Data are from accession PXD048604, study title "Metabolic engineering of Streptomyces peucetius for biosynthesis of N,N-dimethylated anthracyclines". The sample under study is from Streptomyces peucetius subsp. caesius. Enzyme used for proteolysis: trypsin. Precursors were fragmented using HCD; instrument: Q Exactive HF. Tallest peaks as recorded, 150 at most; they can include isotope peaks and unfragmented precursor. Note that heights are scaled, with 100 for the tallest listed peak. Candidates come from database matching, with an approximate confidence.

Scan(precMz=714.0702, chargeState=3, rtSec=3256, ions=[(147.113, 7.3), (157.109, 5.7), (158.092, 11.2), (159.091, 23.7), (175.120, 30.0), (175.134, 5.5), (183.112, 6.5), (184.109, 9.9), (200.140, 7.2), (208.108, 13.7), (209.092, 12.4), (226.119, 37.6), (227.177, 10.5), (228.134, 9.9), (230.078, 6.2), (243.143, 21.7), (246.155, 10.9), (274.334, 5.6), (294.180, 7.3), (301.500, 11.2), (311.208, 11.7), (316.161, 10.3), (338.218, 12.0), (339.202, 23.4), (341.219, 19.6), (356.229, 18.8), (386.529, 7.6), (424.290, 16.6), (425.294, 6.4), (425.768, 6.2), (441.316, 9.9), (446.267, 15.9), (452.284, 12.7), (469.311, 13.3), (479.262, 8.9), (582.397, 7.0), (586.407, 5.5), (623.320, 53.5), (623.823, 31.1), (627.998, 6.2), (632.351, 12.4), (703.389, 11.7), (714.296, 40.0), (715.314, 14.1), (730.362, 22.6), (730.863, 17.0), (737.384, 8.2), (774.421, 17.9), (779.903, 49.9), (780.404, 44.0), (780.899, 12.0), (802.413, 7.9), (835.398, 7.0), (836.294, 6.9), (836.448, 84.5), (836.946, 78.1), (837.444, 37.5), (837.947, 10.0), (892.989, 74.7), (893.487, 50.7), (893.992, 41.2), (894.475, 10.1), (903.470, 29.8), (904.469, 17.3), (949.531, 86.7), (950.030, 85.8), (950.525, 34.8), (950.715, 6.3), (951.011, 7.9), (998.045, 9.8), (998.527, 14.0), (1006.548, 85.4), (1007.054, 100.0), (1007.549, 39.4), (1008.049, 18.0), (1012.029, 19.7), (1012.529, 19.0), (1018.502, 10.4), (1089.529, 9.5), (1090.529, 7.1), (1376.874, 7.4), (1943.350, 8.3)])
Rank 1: KNLLLVVDRADEAAWLSAR (prob. 99%)
Modified residues: none | Backbone bonds with an ion: 16 of 18 | Protein: Large ribosomal subunit protein uL4 (rplD, A0ABY6IA68) | Position in protein: 150-168 | Precursor neutral mass: 2139.189 Da | Stretches of unproven order: V7-D8, L16-S17
Fragment matches: 1007.054 = y18²⁺ iso1, 949.531 = y17²⁺, 950.030 = y17²⁺ iso1, 1006.548 = y18²⁺, 836.448 = y15²⁺, 836.946 = y15²⁺ iso1, 892.989 = y16²⁺, 623.320 = y11²⁺, 893.487 = y16²⁺ iso1, 779.903 = y14²⁺, 780.404 = y14²⁺ iso1, 893.992 = y16²⁺ iso2, 1007.549 = y18²⁺ iso2, 226.119 = b2-NH3, 837.444 = y15²⁺ iso2, 950.525 = y17²⁺ iso2, 623.823 = y11²⁺ iso1, 175.120 = y1, 903.470 = y8, 159.091 = imm W, 339.202 = b3-NH3, 730.362 = y13²⁺, 243.143 = b2, 341.219 = NLL internal, 356.229 = b3, 1008.049 = y18²⁺ iso3, 774.421 = y7, 904.469 = y8 iso1, 730.863 = y13²⁺ iso1, 446.267 = y4, 469.311 = b4, 452.284 = b4-NH3, 632.351 = y5, 338.218 = b3-H2O, 780.899 = y14²⁺ iso2, 703.389 = y6, 158.092 = y1-NH3, 246.155 = y2, 227.177 = LL internal, 1018.502 = y9, 316.161 = y3-NH3, 837.947 = y15²⁺ iso3, 441.316 = a4, 228.134 = NL internal, 998.045 = y18-NH3²⁺, 1089.529 = y10, 200.140 = NL-CO internal, 1090.529 = y10 iso1, 582.397 = b5, 157.109 = y1-H2O